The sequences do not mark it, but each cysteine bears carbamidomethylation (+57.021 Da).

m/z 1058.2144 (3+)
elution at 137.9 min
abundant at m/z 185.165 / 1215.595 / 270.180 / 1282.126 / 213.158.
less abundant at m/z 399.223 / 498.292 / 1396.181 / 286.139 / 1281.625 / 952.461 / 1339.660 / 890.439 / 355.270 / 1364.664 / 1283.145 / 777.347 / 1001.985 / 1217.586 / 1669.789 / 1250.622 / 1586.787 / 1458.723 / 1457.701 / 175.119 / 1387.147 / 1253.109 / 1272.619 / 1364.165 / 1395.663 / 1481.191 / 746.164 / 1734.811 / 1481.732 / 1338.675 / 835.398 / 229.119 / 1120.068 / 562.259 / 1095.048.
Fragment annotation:
y1 175.12
y5 562.26
y7 777.35
y8 890.44
y11 1215.60
y15 1586.79
y18²⁺ 952.46
y19²⁺ 1001.99
y21²⁺ 1095.05
y24²⁺ 1253.11
y25²⁺ 1281.63
y27²⁺ 1395.66
b2 213.16
b3 270.18
b5 498.29
y25-H2O²⁺ 1272.62
y27-NH3²⁺ 1387.15
a2 185.17
internal ID 229.12
internal GID 286.14
internal IGID 399.22
y25²⁺ 13C 1282.13
Possible peptides: {"VIGIDLGTTNSVVAVM[Oxidation]EGGKPEVITNSEGNR": "very high"}
Modifications: oxidation on M16
Calculated mass: 3171.6082 Da
Mass error: +4.2 ppm
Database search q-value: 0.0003
Residues whose order the peaks leave open: V1-I2, T8-N10, S11-V12, A14-M16, E17-K20, P21-V23, T25-N26, S27-N30

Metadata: Proteolysis: trypsin. Data acquired on Orbitrap Fusion.